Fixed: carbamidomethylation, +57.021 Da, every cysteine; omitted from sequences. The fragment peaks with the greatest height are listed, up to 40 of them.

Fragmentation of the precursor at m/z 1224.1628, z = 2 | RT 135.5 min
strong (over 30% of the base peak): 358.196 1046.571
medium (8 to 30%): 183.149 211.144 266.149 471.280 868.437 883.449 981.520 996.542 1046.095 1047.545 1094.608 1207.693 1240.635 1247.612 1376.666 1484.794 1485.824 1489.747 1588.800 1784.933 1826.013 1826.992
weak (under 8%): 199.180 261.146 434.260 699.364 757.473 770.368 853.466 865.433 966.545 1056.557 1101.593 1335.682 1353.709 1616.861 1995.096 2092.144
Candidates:
1. IIPTLEEGLQLPSPTATSQLPLE - 0.90
Modifications: none | Formula: C110H183N25O37 | Calculated mass: 2446.3207 Da | Intensity explained: 26% | Protein match: Heterogeneous nuclear ribonucleoprotein K (Hnrnpk, A0A8C2MJP9) | Taxon: Cricetulus griseus | Measured neutral mass: 2446.311 Da | Termini: one end was not made by the enzyme | Order taken from the database: I1-G8, P12-S13, P14-Q19, L22-E23
Fragment ions: 199.180 [a2], 261.146 [y2], 358.196 [y3], 471.280 [y4], 853.466 [b8], 966.545 [b9], 1056.557 [y10], 1094.608 [b10], 1207.693 [b11], 1240.635 [y12], 1353.709 [y13]

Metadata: The sample derives from Cricetulus griseus. Recorded for this sample: strain: CHO-K1 (monoclonal antibody producing); material: cells; medium: SFM-II; treatment: temperature shift to 31 °C. For digestion, trypsin was used. These are HCD spectra acquired on Orbitrap Eclipse.